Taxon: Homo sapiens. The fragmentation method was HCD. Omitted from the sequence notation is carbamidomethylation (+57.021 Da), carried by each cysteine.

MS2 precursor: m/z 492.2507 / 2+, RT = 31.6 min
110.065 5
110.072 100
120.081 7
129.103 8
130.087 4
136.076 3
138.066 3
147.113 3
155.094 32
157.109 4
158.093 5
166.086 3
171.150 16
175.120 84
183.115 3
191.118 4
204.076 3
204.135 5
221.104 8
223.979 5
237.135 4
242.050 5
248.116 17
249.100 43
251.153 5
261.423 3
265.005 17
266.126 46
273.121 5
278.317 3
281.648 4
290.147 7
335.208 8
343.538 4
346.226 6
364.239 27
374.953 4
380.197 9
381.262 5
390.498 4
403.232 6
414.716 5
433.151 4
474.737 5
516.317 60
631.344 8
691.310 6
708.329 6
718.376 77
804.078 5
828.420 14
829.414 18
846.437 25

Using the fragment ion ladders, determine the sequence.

Precursor record: m/z 492.2507 | charge 2+ | neutral mass 982.487 Da.

y ladder, starting at 19.018 for water plus a proton, read from the C-terminus:
y1 175.120: +156.102 = R
y2 290.147: +115.027 = D
y3 403.232: +113.085 = L/I
y4 516.317: +113.085 = L/I
y5 631.344: +115.027 = D
y6 718.376: +87.032 = S
y7 846.437: +128.061 = Q
From the final y ion to the whole peptide (MH+): 137.06 = H

The matched peptide reads HQSDIIDR and has a calculated mass of 982.483 Da. The ladders do not distinguish L from I.

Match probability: 0.99
Annotation: 110.072 immonium H | 175.120 y1 | 718.376 y6 | 516.317 y4 | 266.126 b2 | 249.100 b2-NH3 | 846.437 y7 | 829.414 y7-NH3 | 248.116 b2-H2O | 828.420 y7-H2O | 631.344 y5 | 290.147 y2 | 403.232 y3 | 158.093 y1-NH3 | 273.121 y2-NH3 | 414.716 y7-H2O++ | 157.109 y1-H2O